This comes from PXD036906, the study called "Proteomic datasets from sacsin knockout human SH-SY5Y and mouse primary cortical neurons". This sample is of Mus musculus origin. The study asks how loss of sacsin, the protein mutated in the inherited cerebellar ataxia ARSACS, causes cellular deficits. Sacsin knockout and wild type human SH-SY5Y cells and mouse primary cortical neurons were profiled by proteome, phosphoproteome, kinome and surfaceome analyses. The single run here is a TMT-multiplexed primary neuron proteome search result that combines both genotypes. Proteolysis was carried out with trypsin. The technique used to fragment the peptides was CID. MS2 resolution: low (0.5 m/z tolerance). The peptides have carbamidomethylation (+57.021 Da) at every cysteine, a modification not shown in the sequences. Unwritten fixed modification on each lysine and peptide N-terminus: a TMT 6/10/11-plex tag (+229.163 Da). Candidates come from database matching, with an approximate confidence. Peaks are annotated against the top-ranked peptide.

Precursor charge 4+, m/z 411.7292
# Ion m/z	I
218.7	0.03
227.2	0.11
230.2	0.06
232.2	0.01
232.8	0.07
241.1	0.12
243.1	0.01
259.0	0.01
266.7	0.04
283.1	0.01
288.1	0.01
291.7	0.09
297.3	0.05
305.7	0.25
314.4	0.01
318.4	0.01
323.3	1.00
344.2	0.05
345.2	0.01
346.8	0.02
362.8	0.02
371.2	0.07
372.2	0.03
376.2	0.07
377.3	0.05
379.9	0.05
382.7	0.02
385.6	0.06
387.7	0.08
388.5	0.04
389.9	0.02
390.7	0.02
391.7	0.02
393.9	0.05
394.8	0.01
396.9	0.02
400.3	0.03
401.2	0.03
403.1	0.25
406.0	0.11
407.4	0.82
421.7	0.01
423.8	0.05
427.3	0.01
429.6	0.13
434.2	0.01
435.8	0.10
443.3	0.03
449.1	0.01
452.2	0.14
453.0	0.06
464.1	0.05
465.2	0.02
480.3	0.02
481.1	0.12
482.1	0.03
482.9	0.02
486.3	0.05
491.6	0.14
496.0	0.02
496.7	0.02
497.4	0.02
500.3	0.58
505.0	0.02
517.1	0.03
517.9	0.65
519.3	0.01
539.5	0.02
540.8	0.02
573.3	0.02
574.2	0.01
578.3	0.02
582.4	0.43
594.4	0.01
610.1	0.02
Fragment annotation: b2++ at 241.1 | b3++ at 305.7 | y3++ at 323.3 | b1+ at 344.2 | y1+ at 376.2 | precursor-H2O++++ at 407.4 | b5++ at 435.8 | y5++ at 452.2 | b2+ at 481.1 | b2+ isotope at 482.1 | b6-NH3++ or b6-H2O++ at 491.6 | b6++ at 500.3 | y6++ at 517.9 | y7++ at 582.4
Proposed peptide: NHEMEEIRK (0.99)
PTMs: only the fixed ones | Formula: C64[13C]8H120N18[15N]2O21S | Calculated monoisotopic mass: 1642.8867 Da | Precursor error: +0.6 ppm | Explained intensity: 67% | Bond coverage: 7 of 8 | Protein match: Structural maintenance of chromosomes protein 1A (Smc1a, Q9CU62) | Protein positions: 888-896 | Neutral mass: 1642.888 Da